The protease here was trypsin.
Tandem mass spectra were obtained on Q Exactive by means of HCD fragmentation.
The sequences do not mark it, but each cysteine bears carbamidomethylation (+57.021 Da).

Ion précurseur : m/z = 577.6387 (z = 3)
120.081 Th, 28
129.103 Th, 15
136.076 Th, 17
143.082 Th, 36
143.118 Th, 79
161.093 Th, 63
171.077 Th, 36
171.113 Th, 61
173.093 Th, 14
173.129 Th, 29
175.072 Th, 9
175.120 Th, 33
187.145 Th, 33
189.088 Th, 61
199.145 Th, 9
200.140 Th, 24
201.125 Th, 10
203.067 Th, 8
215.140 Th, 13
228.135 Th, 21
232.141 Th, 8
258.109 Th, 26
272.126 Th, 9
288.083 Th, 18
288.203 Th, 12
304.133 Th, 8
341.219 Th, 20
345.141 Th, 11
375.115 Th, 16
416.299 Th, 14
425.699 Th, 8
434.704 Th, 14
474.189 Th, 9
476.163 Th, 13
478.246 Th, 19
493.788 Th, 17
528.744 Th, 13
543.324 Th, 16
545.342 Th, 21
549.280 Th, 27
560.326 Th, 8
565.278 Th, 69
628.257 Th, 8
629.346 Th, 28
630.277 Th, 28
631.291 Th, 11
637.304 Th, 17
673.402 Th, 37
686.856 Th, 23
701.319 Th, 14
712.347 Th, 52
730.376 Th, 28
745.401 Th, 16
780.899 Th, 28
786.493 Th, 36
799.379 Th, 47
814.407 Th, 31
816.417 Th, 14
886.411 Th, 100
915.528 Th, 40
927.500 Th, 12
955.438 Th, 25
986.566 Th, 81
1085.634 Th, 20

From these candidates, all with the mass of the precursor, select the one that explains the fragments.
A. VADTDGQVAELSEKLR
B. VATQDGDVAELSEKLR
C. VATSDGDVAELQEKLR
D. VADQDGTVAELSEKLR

Answer: C

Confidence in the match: 99%
Assignments: {"143.118": "a2", "171.113": "b2", "175.120": "y1", "200.140": "y3-NH3^2+", "272.126": "int. GDV", "288.083": "int. DGD", "288.203": "y2", "375.115": "int. SDGD", "416.299": "y3", "493.788": "y8^2+", "543.324": "y9^2+", "545.342": "y4", "628.257": "b7-H2O", "629.346": "y11^2+", "673.402": "y5", "686.856": "y12^2+", "730.376": "y13^2+", "780.899": "y14^2+", "786.493": "y6", "816.417": "y15^2+", "915.528": "y7", "986.566": "y8", "1085.634": "y9"}